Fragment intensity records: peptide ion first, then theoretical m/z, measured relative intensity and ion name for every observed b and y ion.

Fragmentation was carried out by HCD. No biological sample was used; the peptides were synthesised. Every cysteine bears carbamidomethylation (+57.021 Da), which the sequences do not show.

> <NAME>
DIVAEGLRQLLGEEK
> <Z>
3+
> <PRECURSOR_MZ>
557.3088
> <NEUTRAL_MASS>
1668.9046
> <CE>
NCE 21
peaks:
(229.118, 24%)[b2] (328.187, 6%)[b3] (399.224, 1%)[b4]
(462.219, 1%)[y4] (571.830, 5%)[y10++] (575.304, 2%)[y5]
(636.351, 8%)[y11++] (671.870, 40%)[y12++] (721.404, 100%)[y13++]

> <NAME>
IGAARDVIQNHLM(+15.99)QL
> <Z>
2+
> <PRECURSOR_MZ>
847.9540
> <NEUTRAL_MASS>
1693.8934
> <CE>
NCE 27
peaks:
(242.150, 5%)[b3] (260.160, 10%)[y2] (407.196, 35%)[y3]
(520.280, 15%)[y4] (584.315, 10%)[b6] (588.318, 50%)[b11++]
(644.860, 50%)[b12++] (657.339, 15%)[y5] (683.383, 10%)[b7]
(718.377, 100%)[b13++] (727.383, 5%)[y12++] (771.382, 15%)[y6]
(782.407, 75%)[b14++] (791.412, 15%)[y14++] (796.468, 30%)[b8]
(899.440, 10%)[y7] (924.526, 20%)[b9] (1012.524, 5%)[y8]
(1038.569, 30%)[b10] (1175.628, 25%)[b11] (1288.712, 30%)[b12]

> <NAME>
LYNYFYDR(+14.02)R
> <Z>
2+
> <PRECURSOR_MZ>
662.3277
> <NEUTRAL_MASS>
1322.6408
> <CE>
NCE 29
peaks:
(175.119, 24%)[y1] (277.155, 27%)[b2] (345.236, 100%)[y2]
(391.198, 34%)[b3] (460.263, 2%)[y3] (467.233, 13%)[y6++]
(524.254, 22%)[y7++] (554.261, 12%)[b4] (605.786, 25%)[y8++]
(623.326, 2%)[y4] (701.329, 10%)[b5] (770.394, 5%)[y5]
(933.458, 2%)[y6] (979.420, 15%)[b7] (1047.501, 3%)[y7]
(1149.536, 7%)[b8]